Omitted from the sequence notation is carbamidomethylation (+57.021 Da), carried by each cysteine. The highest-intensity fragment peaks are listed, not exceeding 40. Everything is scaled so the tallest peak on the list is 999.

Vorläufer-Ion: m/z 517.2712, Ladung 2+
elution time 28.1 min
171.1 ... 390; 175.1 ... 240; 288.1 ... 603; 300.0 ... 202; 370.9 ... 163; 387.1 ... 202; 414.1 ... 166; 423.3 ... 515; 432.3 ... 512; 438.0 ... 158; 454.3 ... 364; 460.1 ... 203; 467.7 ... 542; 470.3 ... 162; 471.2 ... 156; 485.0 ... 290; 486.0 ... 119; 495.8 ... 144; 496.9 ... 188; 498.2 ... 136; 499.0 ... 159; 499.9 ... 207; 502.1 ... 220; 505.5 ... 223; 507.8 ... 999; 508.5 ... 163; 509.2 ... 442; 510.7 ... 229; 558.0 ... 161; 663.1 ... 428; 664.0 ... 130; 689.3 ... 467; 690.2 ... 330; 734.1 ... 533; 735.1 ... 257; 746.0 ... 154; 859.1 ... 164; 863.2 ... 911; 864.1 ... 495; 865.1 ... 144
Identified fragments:
ion	m/z
y1	175.1
y2	288.1
y3	387.1
y5	663.1
y6	734.1
y7	863.2
y7(2+)	432.3
y8(2+)	467.7
b2	171.1
b3	300.0
b4	370.9
b8	859.1
y4-18	498.2
p-18(2+)	507.8
y5 13C	664.0
y6 13C	735.1
y7 13C	864.1
Possible sequences:
* VAEAM(+15.99)EVLR [99%]
Mods: oxidation on M5
Precursor mass error: +0.5 ppm
Intensity explained: 56%
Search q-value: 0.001
Precursor neutral mass: 1032.528 Da

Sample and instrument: Proteolytic enzyme: trypsin. Spectra were acquired by CID fragmentation. Fragment m/z values are accurate only to about 0.5.